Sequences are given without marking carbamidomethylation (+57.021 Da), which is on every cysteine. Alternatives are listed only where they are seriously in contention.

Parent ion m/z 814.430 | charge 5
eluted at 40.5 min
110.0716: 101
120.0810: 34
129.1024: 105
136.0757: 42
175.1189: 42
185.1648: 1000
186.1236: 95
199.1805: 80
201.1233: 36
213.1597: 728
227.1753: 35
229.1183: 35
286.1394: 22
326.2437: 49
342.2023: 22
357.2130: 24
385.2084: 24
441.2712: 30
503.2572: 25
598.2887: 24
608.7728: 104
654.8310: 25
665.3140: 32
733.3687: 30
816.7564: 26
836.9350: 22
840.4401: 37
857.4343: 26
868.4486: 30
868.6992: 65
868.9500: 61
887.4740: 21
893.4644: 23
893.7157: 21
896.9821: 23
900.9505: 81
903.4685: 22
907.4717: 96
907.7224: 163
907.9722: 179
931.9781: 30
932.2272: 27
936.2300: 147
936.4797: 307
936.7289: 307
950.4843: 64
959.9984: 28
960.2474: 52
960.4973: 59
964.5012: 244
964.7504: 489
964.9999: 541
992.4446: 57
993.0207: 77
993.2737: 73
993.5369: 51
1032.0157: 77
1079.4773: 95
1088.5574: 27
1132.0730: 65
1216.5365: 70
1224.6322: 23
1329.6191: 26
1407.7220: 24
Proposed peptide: VLLDGVQNPRAEDLVGKSLYVSATVILHSGSDMVQAER via the M+1 peak - 80%; alternatively VLLDGVQN(deam)PRAEDLVGKSLYVSATVILHSGSDMVQAER - 5%
Assignments, taking the likeliest candidate:
110.0716: 101 = immonium H
120.0810: 34 = ?
129.1024: 105 = ?
136.0757: 42 = immonium Y
175.1189: 42 = y1
185.1648: 1000 = a2
186.1236: 95 = int GK
199.1805: 80 = int LL-CO
201.1233: 36 = int SL
213.1597: 728 = b2
227.1753: 35 = int LL
229.1183: 35 = int LD
286.1394: 22 = int LDG
326.2437: 49 = b3
342.2023: 22 = int LLD
357.2130: 24 = ?
385.2084: 24 = int LDGV
441.2712: 30 = b4
503.2572: 25 = y4
598.2887: 24 = ?
608.7728: 104 = y11++
654.8310: 25 = ?
665.3140: 32 = y12++
733.3687: 30 = y6
816.7564: 26 = y23+++
836.9350: 22 = ?
840.4401: 37 = ?
857.4343: 26 = y16++
868.4486: 30 = ?
868.6992: 65 = ?
868.9500: 61 = ?
887.4740: 21 = y25+++
893.4644: 23 = ?
893.7157: 21 = ?
896.9821: 23 = ?
900.9505: 81 = y17++
903.4685: 22 = ?
907.4717: 96 = ?
907.7224: 163 = ?
907.9722: 179 = ?
931.9781: 30 = ?
932.2272: 27 = ?
936.2300: 147 = ?
936.4797: 307 = ?
936.7289: 307 = ?
950.4843: 64 = y18++
959.9984: 28 = ?
960.2474: 52 = ?
960.4973: 59 = ?
964.5012: 244 = ?
964.7504: 489 = ?
964.9999: 541 = ?
992.4446: 57 = y9
993.0207: 77 = ?
993.2737: 73 = ?
993.5369: 51 = ?
1032.0157: 77 = y19++
1079.4773: 95 = y10
1088.5574: 27 = y20++
1132.0730: 65 = y21++
1216.5365: 70 = y11
1224.6322: 23 = y23++
1329.6191: 26 = y12
1407.7220: 24 = b13

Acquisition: Origin (species): Homo sapiens. The sample: material: blood plasma; clinical group: obesity; extract: undepleted plasma digest. Peptides were produced with trypsin as the protease. Fragmented using HCD.